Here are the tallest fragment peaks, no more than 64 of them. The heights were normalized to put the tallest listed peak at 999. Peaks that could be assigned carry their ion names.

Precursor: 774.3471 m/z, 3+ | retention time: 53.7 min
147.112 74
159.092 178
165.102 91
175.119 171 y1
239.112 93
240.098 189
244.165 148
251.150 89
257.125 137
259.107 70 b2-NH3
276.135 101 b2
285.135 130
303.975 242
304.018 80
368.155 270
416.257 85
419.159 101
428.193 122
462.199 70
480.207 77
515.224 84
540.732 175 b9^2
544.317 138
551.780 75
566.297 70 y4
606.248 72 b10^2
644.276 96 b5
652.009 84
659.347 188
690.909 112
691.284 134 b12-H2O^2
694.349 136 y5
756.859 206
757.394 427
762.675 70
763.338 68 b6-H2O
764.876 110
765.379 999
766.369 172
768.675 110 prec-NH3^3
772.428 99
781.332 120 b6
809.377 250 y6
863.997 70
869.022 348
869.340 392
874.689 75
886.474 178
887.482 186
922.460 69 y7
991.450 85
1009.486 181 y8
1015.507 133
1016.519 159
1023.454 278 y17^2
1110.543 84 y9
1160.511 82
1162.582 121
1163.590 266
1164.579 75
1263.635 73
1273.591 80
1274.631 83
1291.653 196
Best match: FQSSH(cam)HPSDMTSLDQYVER
Conf.: weak, 60%
Not ruled out: FQSSHH(cam)PSDMTSLDQYVER (very weak, 10%); something else (very weak, 30%)
Too few site-determining ions to place the modification firmly.
Measured neutral mass: 2320.019 Da

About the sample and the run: Species: Bos taurus. Sample details: material: testes parenchyma. Protein cleavage by trypsin. The fragmentation method was HCD, and the measurements were made on Q Exactive.